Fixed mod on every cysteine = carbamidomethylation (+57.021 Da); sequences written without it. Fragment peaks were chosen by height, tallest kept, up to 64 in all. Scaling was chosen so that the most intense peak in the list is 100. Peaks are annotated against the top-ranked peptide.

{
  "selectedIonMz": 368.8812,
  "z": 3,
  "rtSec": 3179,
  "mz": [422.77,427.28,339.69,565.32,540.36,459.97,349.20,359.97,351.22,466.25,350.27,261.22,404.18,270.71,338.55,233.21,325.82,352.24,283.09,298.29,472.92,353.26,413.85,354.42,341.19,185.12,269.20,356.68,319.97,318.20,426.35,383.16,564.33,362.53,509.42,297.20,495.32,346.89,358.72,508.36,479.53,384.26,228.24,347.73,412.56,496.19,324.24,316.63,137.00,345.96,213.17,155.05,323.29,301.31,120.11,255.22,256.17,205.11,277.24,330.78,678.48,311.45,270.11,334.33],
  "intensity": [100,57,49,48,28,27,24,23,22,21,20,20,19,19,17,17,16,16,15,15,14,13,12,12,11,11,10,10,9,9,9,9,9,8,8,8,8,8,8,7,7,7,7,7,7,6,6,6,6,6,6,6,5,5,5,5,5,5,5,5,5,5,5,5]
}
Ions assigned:
mz,ion
427.28,y3
339.69,b6^2+
565.32,b5
540.36,y4
351.22,b3
466.25,b4
404.18,b7^2+
270.71,y4^2+
283.09,b5^2+
298.29,y2
185.12,y1
323.29,a3
678.48,b6
Ranking:
- R[+10.0083]PSDVLEIR[+10.0083]	0.99
Molecular formula: C34[13C]12H81N7[15N]8O15; Error: +1.4 ppm; Explained intensity: 35%; Bond coverage: 6 of 8; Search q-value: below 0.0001; Order not fixed by the main ion series: R1-S3

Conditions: This one is from Staphylococcus aureus subsp. aureus str. Newman. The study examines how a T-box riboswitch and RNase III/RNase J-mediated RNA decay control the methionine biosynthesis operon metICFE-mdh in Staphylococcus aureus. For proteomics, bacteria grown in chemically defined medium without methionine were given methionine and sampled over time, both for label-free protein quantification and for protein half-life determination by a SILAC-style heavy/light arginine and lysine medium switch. The enzyme used for digestion was trypsin. Acquired with CID fragmentation. MS2 resolution: low (0.5 m/z tolerance).